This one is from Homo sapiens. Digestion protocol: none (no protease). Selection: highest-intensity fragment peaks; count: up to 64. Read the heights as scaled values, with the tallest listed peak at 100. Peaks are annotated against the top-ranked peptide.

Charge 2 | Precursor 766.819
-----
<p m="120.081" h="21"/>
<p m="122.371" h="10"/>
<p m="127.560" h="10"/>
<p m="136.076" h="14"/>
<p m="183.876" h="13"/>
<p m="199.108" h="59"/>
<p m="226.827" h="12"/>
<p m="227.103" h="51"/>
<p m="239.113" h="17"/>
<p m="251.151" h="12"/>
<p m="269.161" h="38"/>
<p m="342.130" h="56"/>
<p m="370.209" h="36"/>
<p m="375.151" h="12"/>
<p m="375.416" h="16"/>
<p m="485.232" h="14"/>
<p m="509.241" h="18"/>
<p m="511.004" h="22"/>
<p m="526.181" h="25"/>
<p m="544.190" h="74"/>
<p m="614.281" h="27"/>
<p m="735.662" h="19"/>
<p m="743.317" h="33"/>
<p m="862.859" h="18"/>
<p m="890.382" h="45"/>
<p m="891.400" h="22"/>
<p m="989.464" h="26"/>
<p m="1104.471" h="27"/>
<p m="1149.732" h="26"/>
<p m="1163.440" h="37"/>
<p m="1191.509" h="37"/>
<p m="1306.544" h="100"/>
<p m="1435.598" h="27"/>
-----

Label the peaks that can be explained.
269.161: y2 | 370.209: y3 | 485.232: y4 | 614.281: y5 | 743.317: y6 | 890.382: y7 | 989.464: y8 | 1104.471: y9 | 1191.509: y10 | 1306.544: y11 | 1435.598: y12 | 227.103: b2 | 342.130: b3 | 544.190: b5 | 1163.440: b10 | 251.151: y2-H2O | 526.181: b5-H2O | 199.108: a2 | 239.113: int. TH | 120.081: F immonium

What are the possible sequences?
{"PEDSDVFEEDTHL": "almost certain, 99%"}

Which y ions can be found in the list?
y2, y3, y4, y5, y6, y7, y8, y9, y10, y11 and y12.